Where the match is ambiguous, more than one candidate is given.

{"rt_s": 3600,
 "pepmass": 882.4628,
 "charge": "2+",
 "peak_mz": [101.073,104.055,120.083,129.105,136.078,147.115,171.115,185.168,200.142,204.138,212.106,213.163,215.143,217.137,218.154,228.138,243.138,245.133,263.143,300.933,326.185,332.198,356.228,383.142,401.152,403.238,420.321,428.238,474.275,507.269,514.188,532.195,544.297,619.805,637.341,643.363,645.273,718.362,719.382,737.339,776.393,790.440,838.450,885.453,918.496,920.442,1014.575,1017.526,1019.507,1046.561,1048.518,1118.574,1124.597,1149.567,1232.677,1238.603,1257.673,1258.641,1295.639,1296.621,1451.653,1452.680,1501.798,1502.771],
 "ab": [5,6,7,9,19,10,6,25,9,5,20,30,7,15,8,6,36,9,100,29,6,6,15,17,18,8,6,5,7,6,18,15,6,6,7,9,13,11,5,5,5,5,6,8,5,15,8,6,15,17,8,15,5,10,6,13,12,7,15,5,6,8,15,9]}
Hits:
1. KQVGMVFQQPNPFPF (confidence 99%)
Molecular formula: C84H122N20O20S
Monoisotopic mass: 1762.8865 Da
Precursor mass error: +13.9 ppm
Backbone bonds with an ion: 8 of 14
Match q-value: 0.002
Observed mass: 1762.911 Da
Order not shown by the fragments: K1-V3, G4-M5, P10-N11, P12-F13, P14-F15
Peaks accounted for: 101.073 [imm Q] | 104.055 [imm M] | 120.083 [imm F] | 245.133 [y2-18] | 263.143 [y2] | 356.228 [b3] | 507.269 [y4] | 544.297 [b5] | 643.363 [b6] | 718.362 [y6] | 790.440 [b7] | 918.496 [b8] | 1046.561 [b9] | 1257.673 [b11] | 1501.798 [b13]

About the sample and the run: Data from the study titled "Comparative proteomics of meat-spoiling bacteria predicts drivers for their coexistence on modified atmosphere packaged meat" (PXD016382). Proteins were subjected to digestion with trypsin. Fragment spectra were generated by HCD and measured on Q Exactive HF-X.